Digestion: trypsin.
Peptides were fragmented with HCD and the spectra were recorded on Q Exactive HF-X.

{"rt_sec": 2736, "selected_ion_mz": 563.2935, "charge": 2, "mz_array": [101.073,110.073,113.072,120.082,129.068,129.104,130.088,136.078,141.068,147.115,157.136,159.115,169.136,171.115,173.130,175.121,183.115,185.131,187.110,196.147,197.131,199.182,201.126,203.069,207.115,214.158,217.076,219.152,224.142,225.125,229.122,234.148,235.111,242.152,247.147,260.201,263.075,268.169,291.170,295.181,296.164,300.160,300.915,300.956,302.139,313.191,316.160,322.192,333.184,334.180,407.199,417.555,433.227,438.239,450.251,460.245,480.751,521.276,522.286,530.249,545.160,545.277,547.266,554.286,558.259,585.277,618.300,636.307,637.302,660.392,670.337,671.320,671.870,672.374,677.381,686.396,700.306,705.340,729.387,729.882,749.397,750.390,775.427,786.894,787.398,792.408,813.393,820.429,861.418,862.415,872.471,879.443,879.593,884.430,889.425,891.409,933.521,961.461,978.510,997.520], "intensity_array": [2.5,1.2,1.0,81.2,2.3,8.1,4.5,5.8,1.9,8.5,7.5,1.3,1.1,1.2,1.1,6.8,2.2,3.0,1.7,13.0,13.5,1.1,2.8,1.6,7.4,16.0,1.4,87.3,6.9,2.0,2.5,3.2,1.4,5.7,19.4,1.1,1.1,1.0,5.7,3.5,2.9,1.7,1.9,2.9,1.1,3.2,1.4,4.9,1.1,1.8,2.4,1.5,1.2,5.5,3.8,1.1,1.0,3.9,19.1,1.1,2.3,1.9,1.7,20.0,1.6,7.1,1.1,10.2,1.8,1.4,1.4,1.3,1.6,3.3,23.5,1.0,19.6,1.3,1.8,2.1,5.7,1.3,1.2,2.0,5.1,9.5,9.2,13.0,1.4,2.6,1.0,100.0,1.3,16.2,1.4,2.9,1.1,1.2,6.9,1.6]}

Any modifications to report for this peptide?
Yes, it carries oxidation on M6.

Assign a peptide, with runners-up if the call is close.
{"QLALDM[+15.9949]FGSK": "high, 99%"}

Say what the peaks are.
147.12 [y_1], 234.15 [y_2], 291.17 [y_3], 438.24 [y_4], 585.28 [y_5], 700.31 [y_6], 813.39 [y_7], 407.20 [y_7 2+], 884.43 [y_8], 997.52 [y_9], 242.15 [b_2], 313.19 [b_3], 129.10 [y_1-H2O], 130.09 [y_1-NH3], 521.28 [y_5-CH4SO], 636.31 [y_6-CH4SO], 749.40 [y_7-CH4SO], 820.43 [y_8-CH4SO], 933.52 [y_9-CH4SO], 224.14 [b_2-H2O], 225.13 [b_2-NH3], 295.18 [b_3-H2O], 296.16 [b_3-NH3], 670.34 [b_6-H2O], 671.32 [b_6-NH3], 961.46 [b_9-H2O], 101.07 [a_1], 214.16 [a_2], 554.29 [parent-H2O 2+], 300.16 [int ALD], 120.08 [Imm-F]
Probable co-eluting peptide: FVSDLNQFR [z=2] - 175.12 [y_1], 247.15 [b_2], 322.19 [y_2], 334.18 [b_3], 450.25 [y_3], 677.38 [y_5], 792.41 [y_6], 879.44 [y_7], 978.51 [y_8]